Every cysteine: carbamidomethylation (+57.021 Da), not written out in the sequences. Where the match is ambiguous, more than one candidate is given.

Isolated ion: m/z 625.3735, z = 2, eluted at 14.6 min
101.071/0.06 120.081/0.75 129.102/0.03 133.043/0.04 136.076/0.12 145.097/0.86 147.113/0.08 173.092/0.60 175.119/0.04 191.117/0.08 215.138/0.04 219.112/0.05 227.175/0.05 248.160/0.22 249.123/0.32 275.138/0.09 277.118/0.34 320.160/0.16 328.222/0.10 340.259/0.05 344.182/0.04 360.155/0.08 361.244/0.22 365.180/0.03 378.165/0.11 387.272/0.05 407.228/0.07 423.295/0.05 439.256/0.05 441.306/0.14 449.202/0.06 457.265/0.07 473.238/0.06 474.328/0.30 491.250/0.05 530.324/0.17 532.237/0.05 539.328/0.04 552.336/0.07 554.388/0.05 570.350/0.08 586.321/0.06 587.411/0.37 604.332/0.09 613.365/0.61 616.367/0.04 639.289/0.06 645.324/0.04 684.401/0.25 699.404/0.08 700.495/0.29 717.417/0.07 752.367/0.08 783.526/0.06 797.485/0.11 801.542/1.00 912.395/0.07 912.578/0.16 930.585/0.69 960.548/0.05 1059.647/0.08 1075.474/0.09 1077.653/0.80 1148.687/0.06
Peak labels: {"y1": 147.113, "y2": 248.160, "y3": 361.244, "y4": 474.328, "y5": 587.411, "y6": 700.495, "y7": 801.542, "y8": 930.585, "y9": 1077.653, "y9++": 539.328, "y10": 1148.687, "b2": 173.092, "b3": 320.160, "b4": 449.202, "y1-H2O": 129.102, "y7-H2O": 783.526, "y8-H2O": 912.578, "y9-H2O": 1059.647, "y9-H2O++": 530.324, "b5-H2O": 532.237, "b6-H2O": 645.324, "a2": 145.097, "precursor-H2O++": 616.367, "int. AF-CO": 191.117, "int. TI": 215.138, "int. AF": 219.112, "int. II": 227.175, "int. FE-CO": 249.123, "int. FE": 277.118, "int. TII": 328.222, "int. IIL": 340.259, "int. ETI": 344.182, "int. FET-H2O": 360.155, "int. FET": 378.165, "int. TIIL": 441.306, "int. ETII": 457.265, "int. FETI": 491.250, "imm(F)": 120.081}
Putative peptide: TAFETIILLTK (high)
PTMs: none | Elemental formula: C59H100N12O17 | Calculated mass: 1248.7329 Da | Explained intensity: 78% | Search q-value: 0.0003 | Neutral mass: 1248.732 Da | Stretches of unproven order: none
Probable second peptide in the scan: LSHDWLCYLAPEIVR, 3+, precursor 624.65. Ions: y1 175.119, y3 387.272, y5 613.365, b5 639.289, y6 684.401, b6 752.367, y7 797.485, b7 912.395, y8 960.548

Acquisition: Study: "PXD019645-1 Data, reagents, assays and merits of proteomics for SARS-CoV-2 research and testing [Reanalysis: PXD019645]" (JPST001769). Proteolysis: trypsin. The instrument in this experiment was Orbitrap Fusion Lumos.